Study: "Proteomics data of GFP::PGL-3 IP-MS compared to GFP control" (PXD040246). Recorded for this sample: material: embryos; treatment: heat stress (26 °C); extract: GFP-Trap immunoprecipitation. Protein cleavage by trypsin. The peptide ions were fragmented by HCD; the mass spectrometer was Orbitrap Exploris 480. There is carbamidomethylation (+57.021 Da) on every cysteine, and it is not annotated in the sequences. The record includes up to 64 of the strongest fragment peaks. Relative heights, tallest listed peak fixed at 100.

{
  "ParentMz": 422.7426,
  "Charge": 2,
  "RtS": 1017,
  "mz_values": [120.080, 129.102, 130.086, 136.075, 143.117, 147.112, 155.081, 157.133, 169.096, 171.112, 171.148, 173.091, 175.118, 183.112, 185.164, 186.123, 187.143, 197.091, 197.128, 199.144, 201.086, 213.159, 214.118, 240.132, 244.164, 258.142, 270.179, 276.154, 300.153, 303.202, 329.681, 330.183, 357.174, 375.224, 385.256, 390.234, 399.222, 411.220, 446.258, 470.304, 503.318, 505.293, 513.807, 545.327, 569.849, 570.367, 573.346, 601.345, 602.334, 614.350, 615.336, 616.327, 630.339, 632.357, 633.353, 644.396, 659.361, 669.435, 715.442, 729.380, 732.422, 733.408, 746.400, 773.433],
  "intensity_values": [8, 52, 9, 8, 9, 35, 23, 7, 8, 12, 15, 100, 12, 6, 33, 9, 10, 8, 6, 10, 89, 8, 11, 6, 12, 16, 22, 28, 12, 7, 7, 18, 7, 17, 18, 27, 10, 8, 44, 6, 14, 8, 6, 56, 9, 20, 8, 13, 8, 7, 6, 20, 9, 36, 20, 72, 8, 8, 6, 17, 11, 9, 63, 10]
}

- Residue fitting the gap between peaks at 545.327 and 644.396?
  The interval measures 99.069 and matches valine (V), residue mass 99.068.

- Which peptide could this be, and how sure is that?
  AEVVAVEK (prob. 0.99)

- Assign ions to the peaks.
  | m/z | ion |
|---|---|
| 129.102 | y1-H2O+ |
| 130.086 | y1-NH3+ |
| 143.117 | internal-VA-CO |
| 147.112 | y1+ |
| 171.112 | internal-VA |
| 171.148 | internal-VV-CO |
| 173.091 | a2+ |
| 199.144 | internal-VV |
| 201.086 | b2+ |
| 258.142 | y2-H2O+ |
| 270.179 | internal-VVA |
| 276.154 | y2+ |
| 300.153 | b3+ |
| 375.224 | y3+ |
| 399.222 | b4+ |
| 446.258 | y4+ |
| 545.327 | y5+ |
| 644.396 | y6+ |
| 773.433 | y7+ |

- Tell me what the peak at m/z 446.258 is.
  The peak at m/z 446.258 is the ion y4+, which here means the last 4 residues (AVEK), charge 1+.

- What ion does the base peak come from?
  m/z 173.091 represents a2+, namely the first 2 residues (AE), charge 1+, minus CO.

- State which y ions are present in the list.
  y1, y2, y3, y4, y5, y6 and y7.

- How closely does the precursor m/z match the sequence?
  Compared with the calculated m/z (422.7424), the error amounts to +0.5 ppm.